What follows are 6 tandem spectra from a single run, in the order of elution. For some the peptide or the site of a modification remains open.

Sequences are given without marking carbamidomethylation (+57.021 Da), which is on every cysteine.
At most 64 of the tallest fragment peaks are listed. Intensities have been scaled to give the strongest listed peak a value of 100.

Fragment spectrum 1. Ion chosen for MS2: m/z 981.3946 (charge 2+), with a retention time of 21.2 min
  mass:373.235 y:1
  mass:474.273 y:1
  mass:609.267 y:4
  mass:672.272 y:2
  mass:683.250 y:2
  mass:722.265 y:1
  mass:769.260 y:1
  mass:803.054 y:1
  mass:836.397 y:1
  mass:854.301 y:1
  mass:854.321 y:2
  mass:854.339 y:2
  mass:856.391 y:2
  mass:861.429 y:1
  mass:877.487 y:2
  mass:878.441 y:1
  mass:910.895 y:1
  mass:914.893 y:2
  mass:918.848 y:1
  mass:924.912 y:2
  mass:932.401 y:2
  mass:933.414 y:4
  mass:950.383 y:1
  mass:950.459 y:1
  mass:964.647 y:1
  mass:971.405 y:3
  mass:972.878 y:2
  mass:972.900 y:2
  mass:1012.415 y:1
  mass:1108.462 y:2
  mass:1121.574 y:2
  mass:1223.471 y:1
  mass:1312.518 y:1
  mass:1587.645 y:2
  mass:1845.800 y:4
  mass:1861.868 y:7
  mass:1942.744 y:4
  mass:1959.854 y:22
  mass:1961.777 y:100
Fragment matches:
y5: 609.267
y8 +PED: 950.383
y10 +SA: 1108.462
y11 +D: 1223.471
b7: 854.321
b9 +SA: 1012.415
b6-NH3: 722.265
precursor-H3PO4^2: 932.401
precursor-NH3^2: 972.878
precursor: 1961.777
Best match: KNS(ph)TDLDSAPEDPTS(ph)PK
Match confidence: uncertain
Also possible: KNST(ph)DLDSAPEDPTS(ph)PK (outside chance); KNS(ph)TDLDSAPEDPT(ph)SPK (outside chance); KNST(ph)DLDSAPEDPT(ph)SPK (outside chance)
Same sequence; the site is what is uncertain.
Protein's organism: Homo sapiens | Neutral mass: 1960.775 Da

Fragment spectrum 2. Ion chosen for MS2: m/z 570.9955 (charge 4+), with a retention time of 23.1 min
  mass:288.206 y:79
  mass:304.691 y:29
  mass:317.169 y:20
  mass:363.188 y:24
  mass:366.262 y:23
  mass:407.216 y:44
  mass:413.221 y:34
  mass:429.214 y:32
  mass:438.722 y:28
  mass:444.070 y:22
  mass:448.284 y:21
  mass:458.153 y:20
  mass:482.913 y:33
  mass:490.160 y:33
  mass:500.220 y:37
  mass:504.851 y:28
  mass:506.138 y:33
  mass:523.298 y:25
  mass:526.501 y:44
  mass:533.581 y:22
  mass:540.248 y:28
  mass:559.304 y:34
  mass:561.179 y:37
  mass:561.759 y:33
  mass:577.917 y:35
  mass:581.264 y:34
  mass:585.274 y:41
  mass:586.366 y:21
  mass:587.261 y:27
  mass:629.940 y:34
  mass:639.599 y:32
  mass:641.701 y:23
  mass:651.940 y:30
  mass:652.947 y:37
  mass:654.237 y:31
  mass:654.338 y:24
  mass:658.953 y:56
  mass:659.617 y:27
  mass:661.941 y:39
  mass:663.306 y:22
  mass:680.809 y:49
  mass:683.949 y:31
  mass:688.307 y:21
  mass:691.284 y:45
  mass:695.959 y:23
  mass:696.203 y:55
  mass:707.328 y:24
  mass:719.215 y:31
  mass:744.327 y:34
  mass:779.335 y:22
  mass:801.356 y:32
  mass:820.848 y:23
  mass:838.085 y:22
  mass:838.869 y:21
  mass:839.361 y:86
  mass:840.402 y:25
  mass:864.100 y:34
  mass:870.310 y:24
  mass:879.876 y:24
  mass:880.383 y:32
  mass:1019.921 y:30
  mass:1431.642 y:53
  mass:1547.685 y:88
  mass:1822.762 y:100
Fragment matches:
y2 +LR: 288.206
y5 +ANL: 586.366
y9^2: 559.304
y10^2 +Y(ph): 680.809
y11 +A: 1431.642
y14 +M(ox)ED: 1822.762
y16^2 +SE: 1019.921
y11-H2O^2: 707.328
Best match: LESEM(ox)EDAY(ph)HEHQANLLR
Match confidence: probable
Intensity explained: 18% | Backbone bonds with an ion: 7 of 17 | Protein's organism: Homo sapiens | Neutral mass: 2279.953 Da | Residues whose order the peaks leave open: L1-E2, S3-E4, M5-D7, H10-Q13, A14-L16, L17-R18

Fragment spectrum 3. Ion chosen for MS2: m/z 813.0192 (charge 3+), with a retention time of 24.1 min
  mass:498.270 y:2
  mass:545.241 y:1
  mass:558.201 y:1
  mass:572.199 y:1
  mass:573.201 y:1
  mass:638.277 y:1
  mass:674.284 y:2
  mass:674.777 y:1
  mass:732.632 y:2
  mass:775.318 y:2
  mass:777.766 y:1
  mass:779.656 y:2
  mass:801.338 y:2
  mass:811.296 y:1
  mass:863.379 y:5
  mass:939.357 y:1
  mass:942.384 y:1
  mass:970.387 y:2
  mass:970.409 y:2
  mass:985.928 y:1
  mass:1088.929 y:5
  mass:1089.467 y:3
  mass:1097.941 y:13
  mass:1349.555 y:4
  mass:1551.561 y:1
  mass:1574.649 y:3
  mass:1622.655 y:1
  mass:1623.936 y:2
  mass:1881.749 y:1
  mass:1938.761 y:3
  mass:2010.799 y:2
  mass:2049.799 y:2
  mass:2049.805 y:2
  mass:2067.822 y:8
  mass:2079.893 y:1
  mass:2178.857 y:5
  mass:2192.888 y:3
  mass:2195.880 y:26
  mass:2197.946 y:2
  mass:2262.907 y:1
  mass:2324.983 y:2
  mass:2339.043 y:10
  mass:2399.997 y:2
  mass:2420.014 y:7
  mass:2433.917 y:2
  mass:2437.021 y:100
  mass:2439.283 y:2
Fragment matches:
y16: 1938.761
y18 +AW: 2195.880
y18^3: 732.632
b20: 2262.907
y18-NH3: 2178.857
precursor: 2437.021
Best match: AGLAWTRGTGVQS(ph)EGTWES(ph)QR
Match confidence: outside chance
Also possible: AGLAWT(ph)RGTGVQSEGTWES(ph)QR (outside chance); AGLAWTRGTGVQS(ph)EGT(ph)WESQR (outside chance); AGLAWTRGTGVQSEGT(ph)WES(ph)QR (outside chance)
Same sequence; the site is what is uncertain.
Neutral mass: 2436.036 Da

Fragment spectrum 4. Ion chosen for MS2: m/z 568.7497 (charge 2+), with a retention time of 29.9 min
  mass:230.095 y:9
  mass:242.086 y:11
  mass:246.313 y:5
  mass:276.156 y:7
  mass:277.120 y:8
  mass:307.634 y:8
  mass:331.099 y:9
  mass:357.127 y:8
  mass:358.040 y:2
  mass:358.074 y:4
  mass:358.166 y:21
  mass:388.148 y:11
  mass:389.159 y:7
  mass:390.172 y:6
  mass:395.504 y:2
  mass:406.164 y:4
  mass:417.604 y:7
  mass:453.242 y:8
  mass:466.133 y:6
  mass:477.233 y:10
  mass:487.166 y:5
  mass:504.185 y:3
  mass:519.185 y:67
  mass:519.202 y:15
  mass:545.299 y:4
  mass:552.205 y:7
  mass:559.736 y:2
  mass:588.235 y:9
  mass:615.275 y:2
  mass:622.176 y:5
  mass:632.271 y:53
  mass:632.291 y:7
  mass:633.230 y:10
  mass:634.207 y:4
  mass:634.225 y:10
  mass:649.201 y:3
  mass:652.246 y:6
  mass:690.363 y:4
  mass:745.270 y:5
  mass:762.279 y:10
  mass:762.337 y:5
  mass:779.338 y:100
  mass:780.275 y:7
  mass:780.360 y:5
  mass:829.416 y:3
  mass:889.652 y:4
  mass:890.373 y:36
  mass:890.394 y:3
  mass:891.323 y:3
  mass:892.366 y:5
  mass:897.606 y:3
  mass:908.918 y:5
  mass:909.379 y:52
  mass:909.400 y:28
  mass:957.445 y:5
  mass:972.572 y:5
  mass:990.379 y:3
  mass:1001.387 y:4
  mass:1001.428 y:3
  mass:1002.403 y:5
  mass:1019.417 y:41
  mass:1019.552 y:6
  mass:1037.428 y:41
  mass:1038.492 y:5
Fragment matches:
y2 +EK: 276.156
y3 +Y(ph): 519.185
y4 +L: 632.271
y5 +F: 779.338
y5^2: 390.172
y7 +EE: 1037.428
b3 +VEE: 358.166
b7: 990.379
y4-H2O^2: 307.634
y6-H2O: 890.373
y7-H2O: 1019.417
precursor-H2O^2: 559.736
internal-EF: 277.120
internal-EEF-H2O: 388.148
internal-EEF: 406.164
internal-EFLY(ph): 633.230
Best match: VEEFLY(ph)EK
Match confidence: secure
Intensity explained: 55% | Backbone bonds with an ion: 6 of 7 | Protein's organism: Homo sapiens | Neutral mass: 1135.485 Da | Residues whose order the peaks leave open: none

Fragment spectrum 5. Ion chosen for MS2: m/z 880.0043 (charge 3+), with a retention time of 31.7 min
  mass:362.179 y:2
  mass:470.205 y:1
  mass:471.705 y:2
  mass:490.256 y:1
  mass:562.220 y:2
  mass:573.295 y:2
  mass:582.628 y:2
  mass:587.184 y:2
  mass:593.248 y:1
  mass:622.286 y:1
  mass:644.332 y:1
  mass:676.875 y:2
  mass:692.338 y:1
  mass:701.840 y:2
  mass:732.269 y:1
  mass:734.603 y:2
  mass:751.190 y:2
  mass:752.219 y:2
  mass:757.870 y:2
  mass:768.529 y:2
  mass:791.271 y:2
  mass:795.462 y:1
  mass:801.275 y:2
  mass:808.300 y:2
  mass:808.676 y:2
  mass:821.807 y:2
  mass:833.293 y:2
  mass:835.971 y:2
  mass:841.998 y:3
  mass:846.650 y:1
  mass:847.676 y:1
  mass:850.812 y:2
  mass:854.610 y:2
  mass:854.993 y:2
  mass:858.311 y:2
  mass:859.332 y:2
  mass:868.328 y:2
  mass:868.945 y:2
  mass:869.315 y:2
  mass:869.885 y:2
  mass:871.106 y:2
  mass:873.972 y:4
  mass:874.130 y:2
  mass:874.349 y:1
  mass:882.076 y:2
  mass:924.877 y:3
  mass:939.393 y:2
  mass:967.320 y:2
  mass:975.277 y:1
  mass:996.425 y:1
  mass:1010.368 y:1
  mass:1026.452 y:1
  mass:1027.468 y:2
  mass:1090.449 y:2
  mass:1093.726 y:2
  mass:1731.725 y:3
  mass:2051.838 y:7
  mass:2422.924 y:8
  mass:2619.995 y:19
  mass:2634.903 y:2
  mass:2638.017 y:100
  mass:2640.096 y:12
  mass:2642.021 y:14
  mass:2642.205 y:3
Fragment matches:
y9: 939.393
y9^2: 470.205
y10 +G: 996.425
y19: 2051.838
y20^2 +Q: 1090.449
y21 +Y(ph): 2422.924
y22^3 +T: 841.998
b4: 587.184
b6 +GF: 791.271
b13^2: 821.807
precursor-NH3^3: 874.349
precursor: 2638.017
Best match: NTY(ph)QGFNGMDRDYGPGSYGGMDR
Match confidence: probable
Intensity explained: 50% | Backbone bonds with an ion: 7 of 22 | Protein's organism: Homo sapiens | Neutral mass: 2636.991 Da | Residues whose order the peaks leave open: G5-F6, N7-Y13, P15-R23

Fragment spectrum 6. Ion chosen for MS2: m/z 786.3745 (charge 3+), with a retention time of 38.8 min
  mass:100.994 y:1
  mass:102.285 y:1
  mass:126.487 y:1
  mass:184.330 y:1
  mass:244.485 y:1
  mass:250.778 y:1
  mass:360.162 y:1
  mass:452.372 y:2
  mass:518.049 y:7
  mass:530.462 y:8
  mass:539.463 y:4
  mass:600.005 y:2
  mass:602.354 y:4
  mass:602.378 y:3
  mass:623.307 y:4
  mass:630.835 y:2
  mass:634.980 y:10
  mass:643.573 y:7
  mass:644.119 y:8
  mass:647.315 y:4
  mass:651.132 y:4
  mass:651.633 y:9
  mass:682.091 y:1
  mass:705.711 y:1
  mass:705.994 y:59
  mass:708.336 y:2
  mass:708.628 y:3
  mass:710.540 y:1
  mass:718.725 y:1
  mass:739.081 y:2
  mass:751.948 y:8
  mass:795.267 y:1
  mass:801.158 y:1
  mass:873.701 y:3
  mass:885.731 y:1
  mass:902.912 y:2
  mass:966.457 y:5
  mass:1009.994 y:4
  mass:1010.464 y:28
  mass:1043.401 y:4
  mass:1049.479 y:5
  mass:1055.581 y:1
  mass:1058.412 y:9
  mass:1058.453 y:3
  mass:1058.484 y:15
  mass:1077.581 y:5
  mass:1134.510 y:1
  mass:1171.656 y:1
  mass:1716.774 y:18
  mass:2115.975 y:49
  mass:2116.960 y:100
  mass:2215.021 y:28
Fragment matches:
y5: 647.315
y14: 1716.774
y17^2 +GAS: 966.457
y19 +PS: 2115.975
y19^2: 1058.484
y19^3: 705.994
y20 +V: 2215.021
y19-H2O^2: 1049.479
y21-H2O^2: 1134.510
b8-H2O: 623.307
Best match: AAVPSGASTGIY(ph)EALELRDNDK
Match confidence: uncertain
Neutral mass: 2356.102 Da

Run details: The sample was obtained from Homo sapiens. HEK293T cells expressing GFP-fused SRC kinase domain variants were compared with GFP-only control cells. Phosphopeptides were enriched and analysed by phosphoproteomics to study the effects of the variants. Peptides were produced with trypsin as the protease.